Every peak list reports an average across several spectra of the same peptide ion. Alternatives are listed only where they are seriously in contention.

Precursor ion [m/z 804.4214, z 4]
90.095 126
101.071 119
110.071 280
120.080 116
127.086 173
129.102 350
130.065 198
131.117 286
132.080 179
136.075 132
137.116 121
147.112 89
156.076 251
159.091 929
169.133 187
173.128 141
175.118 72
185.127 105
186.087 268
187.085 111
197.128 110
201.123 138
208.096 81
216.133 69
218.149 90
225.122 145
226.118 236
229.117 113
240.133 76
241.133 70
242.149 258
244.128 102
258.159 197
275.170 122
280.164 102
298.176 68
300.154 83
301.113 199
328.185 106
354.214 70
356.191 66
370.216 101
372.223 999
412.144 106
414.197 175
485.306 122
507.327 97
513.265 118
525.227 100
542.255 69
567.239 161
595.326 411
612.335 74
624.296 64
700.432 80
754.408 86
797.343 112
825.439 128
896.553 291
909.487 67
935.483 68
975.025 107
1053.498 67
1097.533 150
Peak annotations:
147.112 y1
218.149 y2
275.170 y3
372.223 y4
485.306 y5
700.432 y7
896.553 y9
242.149 b2
356.191 b3
542.255 b5
754.408 b7
129.102 y1-H2O
201.123 y2-NH3
354.214 y4-H2O
225.122 b2-NH3
525.227 b5-NH3
226.118 PGA internal
300.154 ADL internal
301.113 NAD internal
328.185 DLV internal
414.197 NADL internal
101.071 Imm-Q
120.080 Imm-F
159.091 Imm-W
Sequence: LQNADLVVWVGPEM[Oxidation]EAFM[Oxidation]QKPVSKLPGAK
Confidence: 65%
Other candidates: LQNADLVVW[Oxidation]VGPEMEAFM[Oxidation]QKPVSKLPGAK 15%; LQNADLVVW[Oxidation]VGPEM[Oxidation]EAFMQKPVSKLPGAK 10%
Protein: High-affinity zinc uptake system protein ZnuA (znuA, P39172)
Protein's organism: Escherichia coli

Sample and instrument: The analysed material came from Escherichia coli. Fragmentation | HCD.